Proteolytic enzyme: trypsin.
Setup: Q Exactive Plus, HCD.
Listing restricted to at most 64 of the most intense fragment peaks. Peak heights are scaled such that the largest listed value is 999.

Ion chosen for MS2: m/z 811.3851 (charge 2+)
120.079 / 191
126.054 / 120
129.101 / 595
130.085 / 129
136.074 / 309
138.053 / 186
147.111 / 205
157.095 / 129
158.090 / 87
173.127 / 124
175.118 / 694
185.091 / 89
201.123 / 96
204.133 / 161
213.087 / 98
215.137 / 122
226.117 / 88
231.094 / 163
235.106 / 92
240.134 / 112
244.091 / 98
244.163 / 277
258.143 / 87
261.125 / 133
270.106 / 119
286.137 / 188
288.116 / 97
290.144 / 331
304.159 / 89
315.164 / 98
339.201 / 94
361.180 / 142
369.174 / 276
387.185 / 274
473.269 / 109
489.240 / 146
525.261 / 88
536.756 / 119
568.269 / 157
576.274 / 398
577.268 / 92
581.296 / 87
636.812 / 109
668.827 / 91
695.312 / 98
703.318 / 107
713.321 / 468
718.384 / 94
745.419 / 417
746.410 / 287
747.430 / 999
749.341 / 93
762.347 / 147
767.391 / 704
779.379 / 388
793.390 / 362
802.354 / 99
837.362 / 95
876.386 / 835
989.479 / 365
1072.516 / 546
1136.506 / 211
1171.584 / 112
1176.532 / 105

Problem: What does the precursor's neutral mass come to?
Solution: Using (m/z − 1.00728) × 2, the mass is 1620.756 Da.

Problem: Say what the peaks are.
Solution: 129.101 -> a2, 136.074 -> immonium Y, 157.095 -> b2, 158.090 -> y1-NH3, 173.127 -> internal TV-CO, 175.118 -> y1, 201.123 -> internal TV, 213.087 -> internal ET-H2O, 231.094 -> internal ET, 258.143 -> a3, 261.125 -> internal M(ox)I, 270.106 -> internal GET-H2O, 286.137 -> b3, 288.116 -> internal GET, 290.144 -> y2, 361.180 -> y3, 369.174 -> b4-H2O, 387.185 -> b4, 489.240 -> y4, 576.274 -> y5, 636.812 -> y11-CH4SO^2, 668.827 -> y11^2, 695.312 -> y6-H2O, 713.321 -> y6, 779.379 -> precursor-CH4SO^2, 876.386 -> y7, 989.479 -> y8, 1072.516 -> y9-CH4SO, 1136.506 -> y9, 1171.584 -> y10-CH4SO

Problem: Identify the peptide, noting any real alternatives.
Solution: VGETVM(ox)IYHSQAN(deam)R 99%